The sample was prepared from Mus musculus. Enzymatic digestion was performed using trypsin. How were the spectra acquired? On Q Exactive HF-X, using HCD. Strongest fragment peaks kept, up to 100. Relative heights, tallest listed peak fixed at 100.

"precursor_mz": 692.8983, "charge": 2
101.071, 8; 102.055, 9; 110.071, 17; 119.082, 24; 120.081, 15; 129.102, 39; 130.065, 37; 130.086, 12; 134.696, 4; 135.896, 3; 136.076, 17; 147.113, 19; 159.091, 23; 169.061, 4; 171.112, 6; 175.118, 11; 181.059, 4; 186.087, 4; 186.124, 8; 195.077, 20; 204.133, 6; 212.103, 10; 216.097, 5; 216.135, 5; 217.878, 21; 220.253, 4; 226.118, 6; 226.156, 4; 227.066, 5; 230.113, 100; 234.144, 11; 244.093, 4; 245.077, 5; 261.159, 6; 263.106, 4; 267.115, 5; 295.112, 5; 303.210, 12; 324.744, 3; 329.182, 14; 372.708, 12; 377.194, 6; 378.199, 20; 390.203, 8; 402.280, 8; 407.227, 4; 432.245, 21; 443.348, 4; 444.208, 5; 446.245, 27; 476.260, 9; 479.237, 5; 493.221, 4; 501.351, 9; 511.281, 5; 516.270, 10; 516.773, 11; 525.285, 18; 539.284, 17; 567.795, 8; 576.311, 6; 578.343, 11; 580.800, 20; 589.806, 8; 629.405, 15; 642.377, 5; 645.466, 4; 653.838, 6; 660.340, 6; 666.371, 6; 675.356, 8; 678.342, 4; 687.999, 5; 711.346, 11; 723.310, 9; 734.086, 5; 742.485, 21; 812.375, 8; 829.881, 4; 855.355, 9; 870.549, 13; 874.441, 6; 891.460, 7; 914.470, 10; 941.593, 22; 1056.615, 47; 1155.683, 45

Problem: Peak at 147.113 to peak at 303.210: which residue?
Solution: Delta = 156.097; match: arginine (R) (residue mass 156.101).

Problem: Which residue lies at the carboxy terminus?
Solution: The residue is lysine (K).

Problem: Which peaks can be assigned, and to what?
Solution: 147.113 = y1 +K, 303.210 = y2 +R, 402.280 = y3 +V, 501.351 = y4 +V, 629.405 = y5 +Q, 742.485 = y6 +L, 870.549 = y7 +Q, 941.593 = y8 +A, 1056.615 = y9 +D, 1155.683 = y10 +V, 578.343 = y10 2+, 642.377 = y11 2+ +Q, 230.113 = b2 +TQ, 329.182 = b3 +V, 444.208 = b4 +D, 129.102 = y1-H2O, 130.086 = y1-NH3, 212.103 = b2-H2O, 101.071 = Q immonium

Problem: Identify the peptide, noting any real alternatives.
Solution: {"TQVDAQLQVVRK": 0.99}